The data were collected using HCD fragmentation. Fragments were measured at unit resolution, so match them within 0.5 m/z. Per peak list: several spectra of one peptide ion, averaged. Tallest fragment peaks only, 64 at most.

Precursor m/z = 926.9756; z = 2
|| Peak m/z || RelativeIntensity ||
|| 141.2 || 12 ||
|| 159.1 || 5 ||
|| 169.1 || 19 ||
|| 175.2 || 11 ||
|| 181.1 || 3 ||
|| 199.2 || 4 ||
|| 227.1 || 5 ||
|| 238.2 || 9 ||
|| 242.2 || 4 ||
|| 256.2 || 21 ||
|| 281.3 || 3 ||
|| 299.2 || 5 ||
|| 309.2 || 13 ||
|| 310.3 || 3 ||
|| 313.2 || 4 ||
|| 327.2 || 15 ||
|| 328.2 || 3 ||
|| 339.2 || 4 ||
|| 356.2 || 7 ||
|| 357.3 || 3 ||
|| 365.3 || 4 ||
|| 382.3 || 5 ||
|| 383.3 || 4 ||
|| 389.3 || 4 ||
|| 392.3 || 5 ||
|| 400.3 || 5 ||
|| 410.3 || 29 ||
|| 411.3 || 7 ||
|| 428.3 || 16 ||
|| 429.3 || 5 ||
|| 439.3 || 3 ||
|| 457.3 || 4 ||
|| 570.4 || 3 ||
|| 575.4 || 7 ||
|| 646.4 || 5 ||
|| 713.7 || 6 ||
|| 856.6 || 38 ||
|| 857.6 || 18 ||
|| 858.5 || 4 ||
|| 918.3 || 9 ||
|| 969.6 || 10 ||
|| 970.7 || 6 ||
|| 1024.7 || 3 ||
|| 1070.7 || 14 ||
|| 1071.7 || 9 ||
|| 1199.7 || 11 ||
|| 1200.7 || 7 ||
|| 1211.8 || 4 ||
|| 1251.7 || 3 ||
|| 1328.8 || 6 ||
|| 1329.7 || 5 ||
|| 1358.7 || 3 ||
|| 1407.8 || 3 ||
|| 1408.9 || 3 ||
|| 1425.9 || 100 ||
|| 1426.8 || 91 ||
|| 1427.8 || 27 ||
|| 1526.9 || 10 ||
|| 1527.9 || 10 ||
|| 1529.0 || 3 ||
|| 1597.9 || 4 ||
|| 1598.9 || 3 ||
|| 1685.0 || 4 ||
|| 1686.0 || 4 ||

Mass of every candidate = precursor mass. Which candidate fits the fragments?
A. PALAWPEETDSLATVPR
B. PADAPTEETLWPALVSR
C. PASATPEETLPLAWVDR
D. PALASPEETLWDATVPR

Answer: C
The counts of b and y ions that match are 5 for A, 4 for B, 18 for C and 3 for D.

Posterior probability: 99%
Explained peaks: 141.2 a2, 159.1 imm W, 169.1 b2, 175.2 y1, 238.2 b3-H2O, 256.2 b3, 299.2 a4, 309.2 b4-H2O, 327.2 b4, 389.3 y3, 400.3 a5, 410.3 b5-H2O, 428.3 b5, 429.3 b5 M+1, 575.4 y4, 646.4 y5, 713.7 y12++, 856.6 y7, 857.6 y7 M+1, 918.3 precursor-H2O++, 969.6 y8, 970.7 y8 M+1, 1070.7 y9, 1071.7 y9 M+1, 1199.7 y10, 1200.7 y10 M+1, 1328.8 y11, 1329.7 y11 M+1, 1407.8 y12-H2O, 1408.9 y12-NH3, 1425.9 y12, 1426.8 y12 M+1, 1526.9 y13, 1527.9 y13 M+1, 1597.9 y14, 1598.9 y14 M+1, 1685.0 y15, 1686.0 y15 M+1